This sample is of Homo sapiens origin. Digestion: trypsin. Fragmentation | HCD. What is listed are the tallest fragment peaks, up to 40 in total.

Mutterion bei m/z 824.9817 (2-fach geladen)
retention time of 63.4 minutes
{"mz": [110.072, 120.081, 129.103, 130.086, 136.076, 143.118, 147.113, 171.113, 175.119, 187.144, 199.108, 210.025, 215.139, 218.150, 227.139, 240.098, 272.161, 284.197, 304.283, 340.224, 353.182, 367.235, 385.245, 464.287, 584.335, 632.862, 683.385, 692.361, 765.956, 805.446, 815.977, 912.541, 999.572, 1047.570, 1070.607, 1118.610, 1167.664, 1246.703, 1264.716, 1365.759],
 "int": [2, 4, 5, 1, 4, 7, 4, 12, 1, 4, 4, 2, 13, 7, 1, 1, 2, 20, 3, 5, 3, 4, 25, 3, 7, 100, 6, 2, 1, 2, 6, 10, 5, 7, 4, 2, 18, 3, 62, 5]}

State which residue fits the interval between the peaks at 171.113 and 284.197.
The match is leucine or isoleucine (L/I): gap 113.084, residue mass 113.084.

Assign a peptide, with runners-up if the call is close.
GLLTPPASPLELLEAK, 0.99

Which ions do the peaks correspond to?
y1+: 147.11
y2+: 218.15
y8+: 912.54
y9+: 999.57
y10+: 1070.61
y11+: 1167.66
y11++: 584.34
y12+: 1264.72
y12++: 632.86
y13+: 1365.76
y13++: 683.39
b2+: 171.11
b3+: 284.20
b4+: 385.25
y1-H2O+: 129.10
y1-NH3+: 130.09
y12-H2O+: 1246.70
b4-H2O+: 367.24
b5-H2O+: 464.29
a2+: 143.12
parent-H2O++: 815.98
internal-LT-CO: 187.14
internal-TP: 199.11
internal-LT: 215.14
internal-PPAS: 353.18

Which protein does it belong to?
Krueppel-like factor 2 (KLF2, Q9Y5W3), residues 241 to 256.

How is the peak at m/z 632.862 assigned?
m/z: 632.862 | Ion: y12++ | Description: the last 12 residues (PPASPLELLEAK), charge 2+

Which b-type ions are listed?
b2, b3 and b4.